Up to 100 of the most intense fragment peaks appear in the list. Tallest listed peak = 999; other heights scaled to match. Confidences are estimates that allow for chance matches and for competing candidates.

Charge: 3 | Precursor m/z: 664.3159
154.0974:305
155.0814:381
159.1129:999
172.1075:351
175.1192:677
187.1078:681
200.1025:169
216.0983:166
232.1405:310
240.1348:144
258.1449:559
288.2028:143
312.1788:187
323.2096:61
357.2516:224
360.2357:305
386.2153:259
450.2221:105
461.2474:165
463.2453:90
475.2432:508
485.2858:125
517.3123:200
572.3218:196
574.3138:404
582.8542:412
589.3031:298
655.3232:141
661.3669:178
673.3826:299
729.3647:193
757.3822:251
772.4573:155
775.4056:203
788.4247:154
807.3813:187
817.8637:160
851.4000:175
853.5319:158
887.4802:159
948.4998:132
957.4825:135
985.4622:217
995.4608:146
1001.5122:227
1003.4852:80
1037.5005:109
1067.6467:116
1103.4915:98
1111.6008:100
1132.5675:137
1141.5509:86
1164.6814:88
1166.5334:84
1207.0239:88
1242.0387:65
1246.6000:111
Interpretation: SVAVGSDENMNDVVVYHR
Match probability: 99%
PTMs: none
Formula: C83H131N25O30S
Monoisotopic mass: 1989.9214 Da
Share of listed intensity explained: 42%
Backbone bonds with an ion: 13 of 17
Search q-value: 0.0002
Source protein: KN motif and ankyrin repeat domains 1 (Kank1, E9Q238)
Taxon: Mus musculus
Order not fixed by the main ion series: S1-V2, G5-E8
Identified fragments: 175.12 -> y1 | 312.18 -> y2 | 475.24 -> y3 | 574.31 -> y4 | 673.38 -> y5 | 772.46 -> y6 | 887.48 -> y7 | 1001.51 -> y8 | 1132.57 -> y9 | 1246.60 -> y10 | 817.86 -> y14++ | 187.11 -> b2 | 258.14 -> b3 | 240.13 -> b3-H2O | 159.11 -> a2

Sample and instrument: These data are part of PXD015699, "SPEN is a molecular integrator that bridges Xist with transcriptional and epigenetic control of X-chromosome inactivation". This sample is of Mus musculus origin. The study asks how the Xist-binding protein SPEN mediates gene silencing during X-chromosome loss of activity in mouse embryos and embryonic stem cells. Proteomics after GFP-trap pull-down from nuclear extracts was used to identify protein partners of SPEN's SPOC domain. Experimental condition: material: nuclear extract; extract: GFP-trap immunoprecipitate. The enzyme used for digestion was trypsin. Data were collected with HCD fragmentation on Q Exactive HF-X.